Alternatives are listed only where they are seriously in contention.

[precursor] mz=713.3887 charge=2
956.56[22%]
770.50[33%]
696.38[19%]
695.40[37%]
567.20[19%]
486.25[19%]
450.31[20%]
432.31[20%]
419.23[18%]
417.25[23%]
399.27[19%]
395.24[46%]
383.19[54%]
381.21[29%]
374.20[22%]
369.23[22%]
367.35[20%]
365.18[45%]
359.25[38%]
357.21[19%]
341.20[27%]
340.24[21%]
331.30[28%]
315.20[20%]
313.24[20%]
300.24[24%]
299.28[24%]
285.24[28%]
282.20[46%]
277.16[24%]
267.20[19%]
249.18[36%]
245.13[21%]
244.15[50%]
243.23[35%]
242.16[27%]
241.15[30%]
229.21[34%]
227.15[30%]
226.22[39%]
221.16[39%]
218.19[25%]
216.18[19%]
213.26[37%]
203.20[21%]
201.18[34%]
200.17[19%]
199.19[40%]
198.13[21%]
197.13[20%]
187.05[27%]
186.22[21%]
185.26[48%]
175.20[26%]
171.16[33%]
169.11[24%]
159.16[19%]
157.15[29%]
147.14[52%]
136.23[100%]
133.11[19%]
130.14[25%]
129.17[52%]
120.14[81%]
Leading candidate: TPTGLVSPASGVPSR
Confidence: 90%
Modifications: none
Monoisotopic mass: 1424.7623 Da
Precursor mass error: +0.4 ppm
Matched intensity: 17%
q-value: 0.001
Protein match: Microtubule-actin cross-linking factor 1 isoform X1 (LOC408779, A0A7M7MKD6)
Taxon: Apis mellifera
Measured neutral mass: 1424.763 Da
Order not shown by the fragments: T1-P2, V6-S7, P8-V12, P13-S14
Peak identities:
956.56[22%] "y10"
770.50[33%] "y8"
696.38[19%] "?"
695.40[37%] "?"
567.20[19%] "?"
486.25[19%] "?"
450.31[20%] "?"
432.31[20%] "?"
419.23[18%] "?"
417.25[23%] "?"
399.27[19%] "?"
395.24[46%] "?"
383.19[54%] "?"
381.21[29%] "?"
374.20[22%] "?"
369.23[22%] "?"
367.35[20%] "?"
365.18[45%] "?"
359.25[38%] "y3"
357.21[19%] "b4"
341.20[27%] "y3-18"
340.24[21%] "?"
331.30[28%] "?"
315.20[20%] "?"
313.24[20%] "?"
300.24[24%] "b3"
299.28[24%] "?"
285.24[28%] "?"
282.20[46%] "b3-18"
277.16[24%] "?"
267.20[19%] "?"
249.18[36%] "?"
245.13[21%] "?"
244.15[50%] "?"
243.23[35%] "?"
242.16[27%] "?"
241.15[30%] "?"
229.21[34%] "?"
227.15[30%] "?"
226.22[39%] "?"
221.16[39%] "?"
218.19[25%] "?"
216.18[19%] "?"
213.26[37%] "?"
203.20[21%] "?"
201.18[34%] "?"
200.17[19%] "?"
199.19[40%] "b2"
198.13[21%] "?"
197.13[20%] "?"
187.05[27%] "?"
186.22[21%] "?"
185.26[48%] "?"
175.20[26%] "y1"
171.16[33%] "a2"
169.11[24%] "?"
159.16[19%] "?"
157.15[29%] "y1-18"
147.14[52%] "?"
136.23[100%] "?"
133.11[19%] "?"
130.14[25%] "?"
129.17[52%] "?"
120.14[81%] "?"

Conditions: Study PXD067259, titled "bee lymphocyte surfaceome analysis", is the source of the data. The sample originates from Apis mellifera. Hemolymph hemocytes pelleted, washed with EDTA-DPBS or EDTA-ABC, cell-surface shaving with trypsin 1 h at 37°C, supernatant further digested 16 h, Omix tip cleanup; nano LC (uPAC column) on Orbitrap Exploris 240, 60 min DDA shotgun. Sample conditions: material: hemocytes; extract: cell-surface tryptic shaving peptides. Proteolysis was carried out with trypsin. Data were collected with HCD fragmentation on Orbitrap Exploris 240. Fragment tolerance: 0.5 m/z.